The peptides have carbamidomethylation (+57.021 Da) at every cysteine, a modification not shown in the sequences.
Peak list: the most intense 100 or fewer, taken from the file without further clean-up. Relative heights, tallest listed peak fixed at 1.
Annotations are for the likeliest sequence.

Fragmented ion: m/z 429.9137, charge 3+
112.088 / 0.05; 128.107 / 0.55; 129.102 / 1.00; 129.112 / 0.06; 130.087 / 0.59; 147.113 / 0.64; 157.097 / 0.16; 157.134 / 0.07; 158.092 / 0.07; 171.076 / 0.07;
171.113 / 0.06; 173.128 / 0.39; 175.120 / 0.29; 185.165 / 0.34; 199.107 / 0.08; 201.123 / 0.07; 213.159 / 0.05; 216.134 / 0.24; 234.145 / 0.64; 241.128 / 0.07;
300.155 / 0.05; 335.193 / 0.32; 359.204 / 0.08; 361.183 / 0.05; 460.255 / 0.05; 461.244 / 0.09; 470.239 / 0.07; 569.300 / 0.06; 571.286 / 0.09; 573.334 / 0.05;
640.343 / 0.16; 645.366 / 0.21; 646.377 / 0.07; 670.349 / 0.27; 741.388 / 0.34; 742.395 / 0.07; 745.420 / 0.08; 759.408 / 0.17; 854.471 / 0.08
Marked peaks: y1 = 147.113, y2 = 234.145, y3 = 335.193, b2 = 201.123, b6 = 670.349, y1-18 = 129.102, y1-17 = 130.087, y2-18 = 216.134, a2 = 173.128, internal VA = 171.113, internal TTR = 359.204, internal TRPD = 470.239, imm R-17 = 112.088, imm R = 129.112
Peptide call: VTTRPDVALTSK (90%)
Modifications: none; Formula: C55H98N16O19; Theoretical neutral mass: 1286.7194 Da; Mass error: -0.1 ppm; Bonds covered: 5 of 11; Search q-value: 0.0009; Measured neutral mass: 1286.719 Da; Order not shown by the fragments: V1-T2, T3-D6, V7-L9

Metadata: Species: Microbacterium sp. LEw-1055. Recorded for this sample: strain: Viu22. Digestion enzyme: trypsin. Mass spectrometer: Q Exactive HF.